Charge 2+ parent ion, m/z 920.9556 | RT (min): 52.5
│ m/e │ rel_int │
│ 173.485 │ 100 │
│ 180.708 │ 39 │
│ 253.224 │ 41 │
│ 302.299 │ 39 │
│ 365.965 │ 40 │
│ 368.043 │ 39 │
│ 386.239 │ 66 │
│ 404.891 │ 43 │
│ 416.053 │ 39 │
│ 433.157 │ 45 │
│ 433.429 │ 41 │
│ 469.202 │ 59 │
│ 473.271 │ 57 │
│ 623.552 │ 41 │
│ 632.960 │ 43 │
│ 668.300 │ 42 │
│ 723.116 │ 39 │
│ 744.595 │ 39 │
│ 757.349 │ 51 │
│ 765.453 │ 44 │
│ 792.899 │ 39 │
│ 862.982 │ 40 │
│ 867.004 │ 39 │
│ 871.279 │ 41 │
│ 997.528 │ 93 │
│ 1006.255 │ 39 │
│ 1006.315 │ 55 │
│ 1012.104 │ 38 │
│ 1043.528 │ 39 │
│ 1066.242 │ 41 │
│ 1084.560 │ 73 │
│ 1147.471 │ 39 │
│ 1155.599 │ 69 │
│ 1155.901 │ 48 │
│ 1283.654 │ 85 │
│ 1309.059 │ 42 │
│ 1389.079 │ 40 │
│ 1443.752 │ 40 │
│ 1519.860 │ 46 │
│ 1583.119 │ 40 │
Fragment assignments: 997.528 [y10], 1283.654 [y14], 1084.560 [y11], 1155.599 [y12], 386.239 [y4], 469.202 [b6-18], 473.271 [y5], 757.349 [b10], 668.300 [b9-18]
Top candidate: SAAADAAGAASPDALQSPAAK
Estimated confidence: high, 90%
Mods: none
Chemical formula: C76H125N23O30
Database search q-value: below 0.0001
Protein match: Uncharacterized protein (CHLRE_09g396438v5, A0A2K3DEL6)
Organism: Chlamydomonas reinhardtii
Precursor neutral mass: 1839.897 Da

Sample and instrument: The material is from Chlamydomonas reinhardtii. Recorded for this sample: material: soluble secretome of mating gametes; extract: SDS-PAGE gel slice, tryptic digest. For digestion, trypsin was used. Measurements were performed with Orbitrap Fusion as the instrument.